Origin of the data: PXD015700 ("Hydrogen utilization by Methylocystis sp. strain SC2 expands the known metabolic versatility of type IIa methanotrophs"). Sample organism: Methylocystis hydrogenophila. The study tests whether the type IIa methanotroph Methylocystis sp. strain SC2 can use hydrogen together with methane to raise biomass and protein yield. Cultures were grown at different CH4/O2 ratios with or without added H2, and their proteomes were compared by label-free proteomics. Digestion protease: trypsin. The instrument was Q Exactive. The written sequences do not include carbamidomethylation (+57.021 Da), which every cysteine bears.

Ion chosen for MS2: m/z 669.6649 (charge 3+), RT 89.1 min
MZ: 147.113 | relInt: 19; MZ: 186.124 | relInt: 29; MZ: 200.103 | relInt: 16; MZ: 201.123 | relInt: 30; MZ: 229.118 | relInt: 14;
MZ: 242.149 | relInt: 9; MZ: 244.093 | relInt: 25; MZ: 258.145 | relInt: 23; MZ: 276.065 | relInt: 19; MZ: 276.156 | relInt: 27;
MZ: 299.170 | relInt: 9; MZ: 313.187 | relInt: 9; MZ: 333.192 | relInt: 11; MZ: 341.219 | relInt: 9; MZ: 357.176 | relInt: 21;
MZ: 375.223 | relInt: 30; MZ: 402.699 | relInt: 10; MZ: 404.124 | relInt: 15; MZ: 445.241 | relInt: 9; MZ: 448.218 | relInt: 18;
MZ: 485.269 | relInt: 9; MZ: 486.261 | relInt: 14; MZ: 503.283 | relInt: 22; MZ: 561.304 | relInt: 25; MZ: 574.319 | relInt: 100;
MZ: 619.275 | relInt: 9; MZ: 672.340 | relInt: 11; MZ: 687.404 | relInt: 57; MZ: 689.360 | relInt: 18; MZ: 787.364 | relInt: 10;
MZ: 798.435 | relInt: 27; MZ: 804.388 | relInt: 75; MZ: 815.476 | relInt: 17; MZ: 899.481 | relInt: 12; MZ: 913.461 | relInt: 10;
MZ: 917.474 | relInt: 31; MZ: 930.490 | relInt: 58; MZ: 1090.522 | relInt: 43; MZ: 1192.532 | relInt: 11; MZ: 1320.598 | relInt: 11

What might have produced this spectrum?
GKFDLQDLCDQLAQVEK (near certain, 99%)

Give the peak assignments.
147.113 = y(1), 186.124 = b(2), 200.103 = internal AQ, 201.123 = internal DL-CO, 229.118 = internal DL, 242.149 = internal LQ, 244.093 = internal QD, 258.145 = y(2)-H2O, 276.065 = internal CD, 276.156 = y(2), 299.170 = internal AQV, 313.187 = internal QLA, 333.192 = b(3), 357.176 = internal DLQ, 375.223 = y(3), 402.699 = b(7)^2+, 404.124 = internal CDQ, 448.218 = b(4), 485.269 = y(4)-H2O, 486.261 = y(4)-NH3, 503.283 = y(4), 561.304 = b(5), 574.319 = y(5), 672.340 = b(6)-NH3, 687.404 = y(6), 689.360 = b(6), 787.364 = b(7)-NH3, 798.435 = y(7)-NH3, 804.388 = b(7), 913.461 = y(8)-NH3, 917.474 = b(8), 930.490 = y(8), 1090.522 = y(9), 1192.532 = b(10), 1320.598 = b(11)

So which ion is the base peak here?
m/z 574.319 corresponds to y(5), i.e. the last 5 residues (AQVEK), charge 1+.

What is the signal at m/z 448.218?
m/z 448.218 is labelled b(4), which refers to the first 4 residues (GKFD), charge 1+.